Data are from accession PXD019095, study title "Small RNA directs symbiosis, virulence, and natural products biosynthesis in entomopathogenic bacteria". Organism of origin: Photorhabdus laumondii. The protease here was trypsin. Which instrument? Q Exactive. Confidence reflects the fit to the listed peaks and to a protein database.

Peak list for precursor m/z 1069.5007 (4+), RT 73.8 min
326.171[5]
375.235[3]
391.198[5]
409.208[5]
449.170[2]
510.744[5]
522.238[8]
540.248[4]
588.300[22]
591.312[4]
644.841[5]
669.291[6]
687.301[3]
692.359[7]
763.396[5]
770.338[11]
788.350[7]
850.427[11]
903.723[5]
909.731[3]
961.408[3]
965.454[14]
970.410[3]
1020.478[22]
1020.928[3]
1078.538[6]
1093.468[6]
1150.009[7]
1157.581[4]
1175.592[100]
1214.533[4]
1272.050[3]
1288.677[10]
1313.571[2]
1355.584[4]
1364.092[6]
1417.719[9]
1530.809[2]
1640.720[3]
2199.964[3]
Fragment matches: 375.235: y3; 591.312: y5; 692.359: y6; 763.396: y7; 850.427: y8; 965.454: y9; 1078.538: y10; 1175.592: y11; 588.300: y11++; 1288.677: y12; 644.841: y12++; 1417.719: y13; 1530.809: y14; 687.301: b6; 788.350: b7; 1093.468: b20++; 1150.009: b21++; 1214.533: b22++; 1272.050: b23++; 1157.581: y11-H2O; 409.208: b4-H2O; 540.248: b5-H2O; 669.291: b6-H2O; 770.338: b7-H2O; 1313.571: b24-H2O++; 1364.092: b25-H2O++; 326.171: int PLD; 449.170: int SMET
Leading candidate: EPISMETPIGDDEDSHLGDFIEDTTLELPLDSATSESLR
Reliability: 90%
Calculated mass: 4273.9584 Da | Error: +3.6 ppm | Bond coverage: 17 of 38 | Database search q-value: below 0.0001 | Source protein: RNA polymerase sigma factor RpoD (rpoD, A0A6L9JME3) | Taxon: Photorhabdus laumondii | Order not fixed by the main ion series: E1-E6, P8-F20, S35-E36, S37-R39